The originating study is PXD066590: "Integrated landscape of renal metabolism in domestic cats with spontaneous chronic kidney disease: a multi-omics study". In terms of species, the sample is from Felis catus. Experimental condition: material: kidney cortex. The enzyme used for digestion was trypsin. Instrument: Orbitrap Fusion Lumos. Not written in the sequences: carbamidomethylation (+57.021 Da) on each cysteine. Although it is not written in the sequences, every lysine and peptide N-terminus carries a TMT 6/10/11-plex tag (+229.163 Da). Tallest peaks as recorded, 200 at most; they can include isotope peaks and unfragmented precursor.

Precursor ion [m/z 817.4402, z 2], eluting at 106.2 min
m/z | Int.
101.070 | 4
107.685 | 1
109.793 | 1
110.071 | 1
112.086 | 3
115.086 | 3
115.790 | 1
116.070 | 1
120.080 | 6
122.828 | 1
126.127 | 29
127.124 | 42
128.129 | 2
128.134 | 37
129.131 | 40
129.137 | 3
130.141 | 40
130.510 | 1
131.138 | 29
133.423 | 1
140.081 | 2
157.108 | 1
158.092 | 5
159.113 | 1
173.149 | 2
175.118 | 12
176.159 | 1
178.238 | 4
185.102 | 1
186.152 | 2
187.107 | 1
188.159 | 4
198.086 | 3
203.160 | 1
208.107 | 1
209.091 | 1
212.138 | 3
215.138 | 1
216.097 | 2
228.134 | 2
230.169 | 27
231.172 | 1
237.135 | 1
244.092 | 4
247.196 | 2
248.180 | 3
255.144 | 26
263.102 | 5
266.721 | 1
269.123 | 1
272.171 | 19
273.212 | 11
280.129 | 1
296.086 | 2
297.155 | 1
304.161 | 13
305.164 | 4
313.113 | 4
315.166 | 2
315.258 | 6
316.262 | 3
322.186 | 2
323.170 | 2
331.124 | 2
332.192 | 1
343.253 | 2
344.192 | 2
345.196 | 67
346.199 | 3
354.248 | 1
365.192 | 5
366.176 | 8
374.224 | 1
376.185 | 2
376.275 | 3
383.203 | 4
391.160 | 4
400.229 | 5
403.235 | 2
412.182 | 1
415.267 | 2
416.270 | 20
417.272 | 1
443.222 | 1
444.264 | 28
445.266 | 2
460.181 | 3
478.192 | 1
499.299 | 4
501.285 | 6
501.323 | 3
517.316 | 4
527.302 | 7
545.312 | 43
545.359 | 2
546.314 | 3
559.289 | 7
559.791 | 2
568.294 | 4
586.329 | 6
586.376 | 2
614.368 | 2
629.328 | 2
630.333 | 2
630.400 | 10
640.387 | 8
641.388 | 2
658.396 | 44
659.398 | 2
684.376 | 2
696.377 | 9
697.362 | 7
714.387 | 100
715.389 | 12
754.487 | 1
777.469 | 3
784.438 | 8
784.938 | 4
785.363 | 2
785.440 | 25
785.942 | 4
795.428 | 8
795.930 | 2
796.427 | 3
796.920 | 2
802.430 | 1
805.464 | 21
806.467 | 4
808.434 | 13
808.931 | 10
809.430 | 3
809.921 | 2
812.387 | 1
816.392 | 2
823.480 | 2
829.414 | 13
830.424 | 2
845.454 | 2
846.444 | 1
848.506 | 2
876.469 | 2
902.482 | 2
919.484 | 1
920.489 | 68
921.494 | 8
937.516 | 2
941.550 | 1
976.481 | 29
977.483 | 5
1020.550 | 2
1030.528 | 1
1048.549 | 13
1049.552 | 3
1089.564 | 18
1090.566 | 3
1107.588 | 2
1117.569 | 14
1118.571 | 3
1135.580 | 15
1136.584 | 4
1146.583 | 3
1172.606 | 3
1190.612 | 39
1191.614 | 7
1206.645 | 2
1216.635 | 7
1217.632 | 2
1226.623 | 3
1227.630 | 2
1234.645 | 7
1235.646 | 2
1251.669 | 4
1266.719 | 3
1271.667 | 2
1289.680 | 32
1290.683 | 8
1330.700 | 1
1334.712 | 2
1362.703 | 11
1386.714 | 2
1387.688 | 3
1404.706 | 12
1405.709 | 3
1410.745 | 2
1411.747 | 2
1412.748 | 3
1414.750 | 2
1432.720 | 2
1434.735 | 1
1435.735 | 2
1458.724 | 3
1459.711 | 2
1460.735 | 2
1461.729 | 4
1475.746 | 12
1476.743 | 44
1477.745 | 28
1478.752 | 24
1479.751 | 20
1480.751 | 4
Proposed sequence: DVTIFDQSVQPR
Conf.: 0.99
Modifications: only the fixed ones
Chemical formula: C69[13C]4H117N18[15N]O23
Theoretical neutral mass: 1632.8674 Da
Precursor mass error: -1.0 ppm
Explained intensity: 73%
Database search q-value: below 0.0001
Organism: Felis catus
Measured neutral mass: 1632.866 Da
Peak identities: imm Q (101.070); imm R-NH3 (112.086); imm F (120.080); tag reporter (126.127); tag reporter (127.124); tag reporter (128.129); tag reporter (128.134); tag reporter (129.131); tag reporter (129.137); tag reporter (130.141); tag reporter (131.138); y1-H2O (157.108); y1-NH3 (158.092); internal-SV-CO (159.113); y1 (175.118); internal-SV (187.107); internal-QS-H2O (198.086); internal-TI (215.138); internal-QS (216.097); internal-VQ (228.134); whole tag (230.169); whole tag isotope (231.172); internal-DQ (244.092); y2-NH3 (255.144); internal-FD (263.102); y2 (272.171); internal-QSV-H2O (297.155); internal-DQS-H2O (313.113); internal-QSV (315.166); internal-DQS (331.124); b1 (345.196); b1 isotope (346.199); internal-IFD (376.185); y3-NH3 (383.203); internal-FDQ (391.160); y3 (400.229); a2 (416.270); a2 isotope (417.272); internal-QSVQ (443.222); b2 (444.264); b2 isotope (445.266); internal-FDQS (478.192); y4 (499.299); a3 (517.316); b3-H2O (527.302); b3 (545.312); b3 isotope (546.314); y5 (586.329); a4 (630.400); b4-H2O (640.387); b4-H2O isotope (641.388); b4 (658.396); b4 isotope (659.398); y6-H2O (696.377); y6-NH3 (697.362); y6 (714.387); y6 isotope (715.389); a5 (777.469); b5 (805.464); b5 isotope (806.467); precursor-H2O 2+ (808.434); precursor-H2O 2+ isotope (808.931); precursor-H2O 2+ 2nd isotope (809.430); y7-NH3 (812.387); y7 (829.414); y7 isotope (830.424); b6-H2O (902.482); b6 (920.489); b6 isotope (921.494); y8 (976.481); y8 isotope (977.483); a7 (1020.550); b7-H2O (1030.528); b7 (1048.549); b7 isotope (1049.552); y9 (1089.564); y9 isotope (1090.566); a8 (1107.588); b8-H2O (1117.569); b8-H2O isotope (1118.571); b8 (1135.580); b8 isotope (1136.584); y10-H2O (1172.606); y10 (1190.612); y10 isotope (1191.614); a9 (1206.645); b9-H2O (1216.635); b9-H2O isotope (1217.632); b9 (1234.645); b9 isotope (1235.646); y11-H2O (1271.667); y11 (1289.680); y11 isotope (1290.683); a10 (1334.712); b10 (1362.703)